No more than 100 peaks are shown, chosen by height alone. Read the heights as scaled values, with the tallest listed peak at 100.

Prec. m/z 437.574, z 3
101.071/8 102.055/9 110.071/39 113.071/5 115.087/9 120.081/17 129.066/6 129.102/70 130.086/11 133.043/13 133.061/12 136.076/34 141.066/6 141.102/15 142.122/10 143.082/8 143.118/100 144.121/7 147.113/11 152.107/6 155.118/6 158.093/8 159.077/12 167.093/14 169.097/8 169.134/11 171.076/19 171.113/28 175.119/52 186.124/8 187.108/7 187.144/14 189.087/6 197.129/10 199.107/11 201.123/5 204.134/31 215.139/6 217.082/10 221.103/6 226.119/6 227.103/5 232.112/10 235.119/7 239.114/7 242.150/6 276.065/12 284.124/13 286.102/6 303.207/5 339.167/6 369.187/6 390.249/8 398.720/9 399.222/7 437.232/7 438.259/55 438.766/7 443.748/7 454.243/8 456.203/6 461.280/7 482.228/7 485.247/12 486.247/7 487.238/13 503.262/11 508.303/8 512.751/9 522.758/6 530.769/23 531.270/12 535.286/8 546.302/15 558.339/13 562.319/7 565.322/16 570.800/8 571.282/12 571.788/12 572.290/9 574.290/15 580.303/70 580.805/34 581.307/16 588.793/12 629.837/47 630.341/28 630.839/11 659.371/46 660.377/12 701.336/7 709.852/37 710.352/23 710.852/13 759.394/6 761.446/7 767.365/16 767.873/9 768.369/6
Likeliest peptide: none found

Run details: The sample was sourced from Equus caballus. Experimental condition: material: embryo (conceptus). The digesting enzyme was trypsin. Fragmentation was carried out by HCD, with Q Exactive HF as the instrument.